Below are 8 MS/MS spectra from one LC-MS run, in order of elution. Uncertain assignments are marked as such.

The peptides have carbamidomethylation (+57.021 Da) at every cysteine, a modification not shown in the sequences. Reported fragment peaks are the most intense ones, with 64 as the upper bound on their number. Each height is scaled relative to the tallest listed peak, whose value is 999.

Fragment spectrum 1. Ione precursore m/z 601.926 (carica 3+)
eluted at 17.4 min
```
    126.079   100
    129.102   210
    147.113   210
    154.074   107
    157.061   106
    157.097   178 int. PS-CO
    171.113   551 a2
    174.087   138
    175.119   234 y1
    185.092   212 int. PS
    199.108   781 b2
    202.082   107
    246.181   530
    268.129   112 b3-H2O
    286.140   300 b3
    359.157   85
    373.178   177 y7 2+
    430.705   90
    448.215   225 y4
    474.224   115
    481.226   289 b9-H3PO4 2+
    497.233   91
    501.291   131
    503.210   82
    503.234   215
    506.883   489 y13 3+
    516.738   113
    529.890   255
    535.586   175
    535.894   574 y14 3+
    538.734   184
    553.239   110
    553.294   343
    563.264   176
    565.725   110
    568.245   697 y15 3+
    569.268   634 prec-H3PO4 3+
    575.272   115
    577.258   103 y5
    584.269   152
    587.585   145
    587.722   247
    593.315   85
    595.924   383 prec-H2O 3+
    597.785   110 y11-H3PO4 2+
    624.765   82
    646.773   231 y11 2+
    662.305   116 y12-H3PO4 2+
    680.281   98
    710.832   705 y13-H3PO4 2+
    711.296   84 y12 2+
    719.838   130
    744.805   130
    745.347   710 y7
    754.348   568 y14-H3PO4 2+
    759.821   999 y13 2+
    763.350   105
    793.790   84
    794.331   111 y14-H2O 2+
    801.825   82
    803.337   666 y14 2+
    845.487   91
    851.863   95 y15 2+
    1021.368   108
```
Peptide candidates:
  TPSPES[Phospho]HRSPAEGSER: leaning
  TPSPESHRS[Phospho]PAEGSER: doubtful
Species: Homo sapiens

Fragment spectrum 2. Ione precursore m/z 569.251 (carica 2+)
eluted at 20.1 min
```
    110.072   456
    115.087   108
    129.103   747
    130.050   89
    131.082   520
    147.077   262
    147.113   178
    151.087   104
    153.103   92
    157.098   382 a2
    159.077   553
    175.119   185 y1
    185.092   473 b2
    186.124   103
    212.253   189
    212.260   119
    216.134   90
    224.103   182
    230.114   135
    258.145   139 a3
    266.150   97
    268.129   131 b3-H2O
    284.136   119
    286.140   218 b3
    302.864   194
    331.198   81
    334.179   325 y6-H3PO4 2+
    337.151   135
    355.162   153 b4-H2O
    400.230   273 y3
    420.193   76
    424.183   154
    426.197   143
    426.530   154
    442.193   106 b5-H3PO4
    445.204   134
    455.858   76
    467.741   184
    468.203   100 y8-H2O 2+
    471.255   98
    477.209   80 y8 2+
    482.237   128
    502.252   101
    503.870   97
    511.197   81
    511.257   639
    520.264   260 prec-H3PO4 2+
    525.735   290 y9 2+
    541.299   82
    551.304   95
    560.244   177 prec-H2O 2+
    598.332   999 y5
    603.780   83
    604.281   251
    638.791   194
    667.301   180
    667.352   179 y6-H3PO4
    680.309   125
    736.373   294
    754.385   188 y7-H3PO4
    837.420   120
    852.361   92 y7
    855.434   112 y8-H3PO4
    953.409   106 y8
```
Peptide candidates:
  SPTSS[Phospho]PTPQR: confident
PTMs: phosphorylation on S5
Species: Homo sapiens

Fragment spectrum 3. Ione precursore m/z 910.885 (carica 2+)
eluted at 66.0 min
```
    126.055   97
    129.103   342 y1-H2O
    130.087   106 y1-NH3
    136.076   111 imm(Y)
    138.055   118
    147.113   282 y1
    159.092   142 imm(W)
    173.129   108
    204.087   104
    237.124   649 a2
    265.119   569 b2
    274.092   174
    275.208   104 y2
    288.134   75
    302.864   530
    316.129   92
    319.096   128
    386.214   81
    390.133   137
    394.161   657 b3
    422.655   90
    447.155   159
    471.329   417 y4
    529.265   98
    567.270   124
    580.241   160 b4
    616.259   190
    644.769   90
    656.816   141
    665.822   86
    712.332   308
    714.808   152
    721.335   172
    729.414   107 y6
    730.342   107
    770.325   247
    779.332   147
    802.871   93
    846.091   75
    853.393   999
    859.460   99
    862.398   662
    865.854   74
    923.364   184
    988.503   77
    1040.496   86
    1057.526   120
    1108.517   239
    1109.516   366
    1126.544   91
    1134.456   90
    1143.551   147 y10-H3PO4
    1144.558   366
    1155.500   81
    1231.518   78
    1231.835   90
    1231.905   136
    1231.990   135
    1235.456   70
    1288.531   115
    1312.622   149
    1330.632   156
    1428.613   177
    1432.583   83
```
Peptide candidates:
  TYEWSS[Phospho]EEEEPVKK: tentative
  TYEWS[Phospho]SEEEEPVKK: tentative
Species: Homo sapiens

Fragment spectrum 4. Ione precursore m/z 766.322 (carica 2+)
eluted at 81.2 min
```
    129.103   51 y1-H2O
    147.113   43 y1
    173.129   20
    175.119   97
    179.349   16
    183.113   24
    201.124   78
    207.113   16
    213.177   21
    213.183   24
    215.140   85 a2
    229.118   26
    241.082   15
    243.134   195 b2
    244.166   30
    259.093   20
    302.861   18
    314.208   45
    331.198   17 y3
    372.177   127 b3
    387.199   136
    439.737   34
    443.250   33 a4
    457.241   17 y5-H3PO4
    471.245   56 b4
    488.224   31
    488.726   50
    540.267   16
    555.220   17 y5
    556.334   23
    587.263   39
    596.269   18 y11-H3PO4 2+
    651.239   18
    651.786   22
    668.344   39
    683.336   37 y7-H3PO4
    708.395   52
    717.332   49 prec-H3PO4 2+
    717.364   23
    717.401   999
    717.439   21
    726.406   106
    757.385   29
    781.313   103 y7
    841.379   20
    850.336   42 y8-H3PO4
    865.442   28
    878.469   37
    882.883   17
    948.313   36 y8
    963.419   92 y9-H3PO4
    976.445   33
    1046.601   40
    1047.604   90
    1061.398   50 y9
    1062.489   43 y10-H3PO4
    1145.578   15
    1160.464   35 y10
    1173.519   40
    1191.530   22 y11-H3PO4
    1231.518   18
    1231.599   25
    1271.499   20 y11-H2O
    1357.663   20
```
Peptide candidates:
  IEEVLS[Phospho]PEGS[Phospho]PSK: fairly confident
PTMs: phosphorylation on S6 and phosphorylation on S10
Species: Homo sapiens

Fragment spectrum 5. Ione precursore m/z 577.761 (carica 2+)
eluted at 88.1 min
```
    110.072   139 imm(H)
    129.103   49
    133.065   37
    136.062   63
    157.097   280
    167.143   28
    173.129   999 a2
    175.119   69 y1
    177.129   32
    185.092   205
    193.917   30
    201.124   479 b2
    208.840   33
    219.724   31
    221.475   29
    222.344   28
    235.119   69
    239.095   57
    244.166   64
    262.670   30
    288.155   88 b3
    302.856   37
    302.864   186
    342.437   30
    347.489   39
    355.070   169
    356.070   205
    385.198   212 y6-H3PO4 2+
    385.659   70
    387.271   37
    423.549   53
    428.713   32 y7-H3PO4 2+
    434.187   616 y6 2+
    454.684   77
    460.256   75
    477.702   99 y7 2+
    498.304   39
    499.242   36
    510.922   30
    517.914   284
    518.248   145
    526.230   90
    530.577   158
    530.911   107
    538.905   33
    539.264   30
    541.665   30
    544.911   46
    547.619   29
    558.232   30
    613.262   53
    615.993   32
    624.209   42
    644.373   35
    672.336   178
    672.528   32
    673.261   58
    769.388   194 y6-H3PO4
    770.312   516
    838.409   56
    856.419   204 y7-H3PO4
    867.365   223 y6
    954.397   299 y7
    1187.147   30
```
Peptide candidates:
  LSSHRT[Phospho]M[Oxidation]AR: tentative
  LSSRHT[Phospho]M[Oxidation]AR: doubtful

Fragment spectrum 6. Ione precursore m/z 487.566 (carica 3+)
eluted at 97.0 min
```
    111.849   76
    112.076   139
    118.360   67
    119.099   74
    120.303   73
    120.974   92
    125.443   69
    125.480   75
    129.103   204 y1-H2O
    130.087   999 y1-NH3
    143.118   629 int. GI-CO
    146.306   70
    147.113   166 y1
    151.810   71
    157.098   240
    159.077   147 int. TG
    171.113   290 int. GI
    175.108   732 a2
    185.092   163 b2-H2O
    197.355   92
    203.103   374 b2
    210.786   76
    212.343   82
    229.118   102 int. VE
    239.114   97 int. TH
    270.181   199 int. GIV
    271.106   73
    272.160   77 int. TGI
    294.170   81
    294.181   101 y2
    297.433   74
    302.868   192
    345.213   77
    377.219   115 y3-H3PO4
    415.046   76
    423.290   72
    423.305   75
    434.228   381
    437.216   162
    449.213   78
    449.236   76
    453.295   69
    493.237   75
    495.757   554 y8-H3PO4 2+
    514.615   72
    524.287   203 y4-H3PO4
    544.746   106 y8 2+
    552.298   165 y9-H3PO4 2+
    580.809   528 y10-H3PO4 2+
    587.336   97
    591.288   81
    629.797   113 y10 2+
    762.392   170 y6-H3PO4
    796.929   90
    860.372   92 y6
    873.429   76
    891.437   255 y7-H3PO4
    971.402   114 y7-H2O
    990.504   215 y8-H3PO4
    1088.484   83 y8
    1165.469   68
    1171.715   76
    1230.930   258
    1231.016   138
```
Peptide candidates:
  TTGIVETHFT[Phospho]FK: fairly confident
PTMs: phosphorylation on T10

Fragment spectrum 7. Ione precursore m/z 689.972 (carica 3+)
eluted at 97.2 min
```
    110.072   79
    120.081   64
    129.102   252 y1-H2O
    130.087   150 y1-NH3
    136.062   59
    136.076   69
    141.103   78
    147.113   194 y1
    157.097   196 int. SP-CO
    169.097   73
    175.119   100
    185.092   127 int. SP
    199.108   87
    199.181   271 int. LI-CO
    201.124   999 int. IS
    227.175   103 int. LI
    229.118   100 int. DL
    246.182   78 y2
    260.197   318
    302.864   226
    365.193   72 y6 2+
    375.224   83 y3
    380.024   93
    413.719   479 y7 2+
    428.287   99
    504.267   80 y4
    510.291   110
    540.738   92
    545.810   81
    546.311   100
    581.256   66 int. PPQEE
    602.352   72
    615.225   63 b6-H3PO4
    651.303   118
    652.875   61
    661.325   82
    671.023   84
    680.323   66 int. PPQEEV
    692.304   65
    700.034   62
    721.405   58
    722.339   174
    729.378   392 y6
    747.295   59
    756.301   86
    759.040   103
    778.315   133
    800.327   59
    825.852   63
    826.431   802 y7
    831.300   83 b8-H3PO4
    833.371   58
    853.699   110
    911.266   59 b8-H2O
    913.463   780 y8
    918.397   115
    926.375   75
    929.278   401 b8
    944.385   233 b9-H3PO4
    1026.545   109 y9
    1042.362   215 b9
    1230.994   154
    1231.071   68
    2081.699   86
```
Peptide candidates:
  T[Phospho]ESGEETDLISPPQEEVK: leaning
  TES[Phospho]GEETDLISPPQEEVK: doubtful
  TESGEET[Phospho]DLISPPQEEVK: doubtful
Species: Homo sapiens

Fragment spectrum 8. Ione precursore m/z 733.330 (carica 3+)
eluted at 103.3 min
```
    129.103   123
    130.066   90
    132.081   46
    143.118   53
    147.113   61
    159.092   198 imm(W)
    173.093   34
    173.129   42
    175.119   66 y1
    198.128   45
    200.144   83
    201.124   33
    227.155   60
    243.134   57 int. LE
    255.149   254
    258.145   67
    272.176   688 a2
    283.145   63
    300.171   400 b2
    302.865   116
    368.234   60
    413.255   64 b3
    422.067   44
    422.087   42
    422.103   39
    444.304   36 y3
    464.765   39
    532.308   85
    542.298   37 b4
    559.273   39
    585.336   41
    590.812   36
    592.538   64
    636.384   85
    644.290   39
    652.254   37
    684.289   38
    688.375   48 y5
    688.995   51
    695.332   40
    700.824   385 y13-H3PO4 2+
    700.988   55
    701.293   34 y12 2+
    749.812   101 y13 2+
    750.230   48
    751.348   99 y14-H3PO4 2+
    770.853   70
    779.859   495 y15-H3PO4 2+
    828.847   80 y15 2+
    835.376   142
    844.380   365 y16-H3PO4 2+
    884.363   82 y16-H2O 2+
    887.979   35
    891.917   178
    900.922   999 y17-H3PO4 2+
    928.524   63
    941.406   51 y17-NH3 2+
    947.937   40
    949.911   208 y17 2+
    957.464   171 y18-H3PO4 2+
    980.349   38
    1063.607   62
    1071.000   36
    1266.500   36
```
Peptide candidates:
  WLLEGTPSSAS[Phospho]EGDEDLRR: tentative
  WLLEGTPS[Phospho]SASEGDEDLRR: doubtful
  WLLEGTPSS[Phospho]ASEGDEDLRR: doubtful
Species: Homo sapiens

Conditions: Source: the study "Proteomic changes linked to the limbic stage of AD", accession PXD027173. Sample organism: Homo sapiens. The sample: material: brain tissue, entorhinal cortex; clinical group: Alzheimer's disease (Braak stage III-IV); extract: Fe(III)-IMAC phosphopeptide enrichment. The sample was digested using trypsin. Instrument and fragmentation method: Q Exactive HF, HCD.